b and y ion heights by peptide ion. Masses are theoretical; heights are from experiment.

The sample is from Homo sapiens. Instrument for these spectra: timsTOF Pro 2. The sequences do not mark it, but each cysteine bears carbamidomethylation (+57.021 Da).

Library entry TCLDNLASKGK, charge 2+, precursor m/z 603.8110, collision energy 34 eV
```text
945.536  100 y9
419.261  93 y4
832.452  83 y8
603.382  83 y6
490.298  61 y5
262.086  56 b2
204.134  54 y2
604.240  52 b5
490.197  45 b4
1105.567  44 y10
717.425  40 y7
788.361  38 b7
375.170  36 b3
717.324  30 b6
332.229  29 y3
875.393  19 b8
1060.509  18 b10
```

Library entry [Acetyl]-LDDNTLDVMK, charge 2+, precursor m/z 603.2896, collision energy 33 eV
```text
601.246  100 b5
278.153  77 y2
605.333  60 y5
706.380  59 y6
492.249  54 y4
928.426  45 b8
500.199  40 b4
714.330  34 b6
1059.466  24 b9
```

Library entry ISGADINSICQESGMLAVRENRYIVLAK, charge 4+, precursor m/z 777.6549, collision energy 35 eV
```text
975.035  100 y17^2
1219.138  74 y21^2
1039.065  65 y18^2
1175.622  63 y20^2
671.336  60 b7
444.209  57 b5
758.368  55 b8
866.998  50 y15^2
910.514  46 y16^2
488.801  43 y8^2
1119.080  39 y19^2
557.293  38 b6
1276.160  36 y22^2
1332.702  33 y23^2
258.145  30 b3
706.450  30 y6
1390.215  21 y24^2
1031.483  20 b10
```

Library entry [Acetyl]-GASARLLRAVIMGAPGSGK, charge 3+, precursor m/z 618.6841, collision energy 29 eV
```text
573.299  100 y7
669.887  83 b13^2
291.166  79 y3
705.406  76 b14^2
445.241  67 y5
485.247  60 b5
519.314  60 b10^2
782.443  48 b16^2
704.340  43 y8
```

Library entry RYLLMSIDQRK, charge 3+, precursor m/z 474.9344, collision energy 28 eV
```text
546.340  100 b4
746.416  59 y6
439.232  46 y7^2
659.383  45 y5
330.195  30 y5^2
431.272  30 y3
677.380  27 b5
373.711  27 y6^2
877.456  25 y7
764.412  22 b6
433.256  21 b3
320.172  17 b2
546.299  16 y4
```

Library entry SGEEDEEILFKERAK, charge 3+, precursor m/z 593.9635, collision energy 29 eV
```text
818.415  100 y13^2
703.820  84 b12^2
846.926  76 y14^2
689.372  73 y11^2
274.103  69 b3
631.389  58 y5
567.338  57 y9^2
753.894  54 y12^2
778.457  38 y6
518.173  18 b5
1004.625  5 y8
```

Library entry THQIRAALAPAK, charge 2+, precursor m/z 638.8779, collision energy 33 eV
```text
239.114  100 b2
891.516  66 b8
778.432  48 b7
797.499  48 y8
1038.642  42 y10
315.203  36 y3
367.172  29 b3
962.553  17 b9
641.398  6 y7
```

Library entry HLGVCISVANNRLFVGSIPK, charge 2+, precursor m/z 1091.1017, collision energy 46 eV
```text
357.250  100 y3
1244.711  62 y11
567.271  55 b5
747.440  55 y7
501.303  40 y5
860.524  36 y8
```

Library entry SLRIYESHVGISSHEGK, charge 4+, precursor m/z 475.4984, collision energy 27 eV
```text
493.756  100 b8^2
279.138  65 y5^2
357.224  64 b3
470.309  60 b4
333.177  58 y3
762.414  56 b6
715.339  55 y13^2
457.241  55 y9^2
322.654  54 y6^2
571.801  52 b10^2
525.770  48 y10^2
543.291  47 b9^2
557.268  46 y5
470.236  44 y4
628.343  42 b11^2
671.859  40 b12^2
814.405  38 y8
633.372  37 b5
407.706  34 y8^2
757.384  32 y7
849.446  31 b7
913.474  24 y9
644.300  23 y6
986.505  10 b8
1142.595  7 b10
```

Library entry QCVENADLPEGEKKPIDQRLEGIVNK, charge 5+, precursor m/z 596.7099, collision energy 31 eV
```text
528.812  100 y9^2
817.315  75 b7
691.394  74 y12^2
261.156  67 y2
631.250  47 b5
517.208  40 b4
388.165  39 b3
464.782  39 y8^2
360.224  31 y3
702.288  30 b6
819.489  30 y14^2
1381.780  28 y12
289.096  26 b2
962.459  25 b17^2
530.330  24 y5
586.325  24 y10^2
642.867  22 y11^2
1027.451  22 b9
755.441  19 y13^2
912.521  19 y16^2
1104.539  18 b19^2
1082.110  17 y19^2
1025.568  14 y18^2
930.399  12 b8
1056.616  11 y9
```

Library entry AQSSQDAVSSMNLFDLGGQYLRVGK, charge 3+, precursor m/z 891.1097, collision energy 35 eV
```text
1236.613  100 y23^2
942.985  63 y17^2
1085.552  60 y20^2
460.769  52 y8^2
287.135  49 b3
790.433  46 y14^2
787.358  40 b8
1149.581  39 y21^2
874.390  37 b9
545.822  36 y10^2
676.870  36 y12^2
617.253  36 b6
992.520  34 y18^2
1028.038  34 y19^2
688.290  32 b7
1193.097  31 y22^2
1206.505  30 b12
977.553  29 y9
899.469  22 y16^2
733.412  22 y13^2
1205.664  21 y11
735.451  21 y6
502.226  19 b5
374.167  16 b4
489.280  8 y9^2
```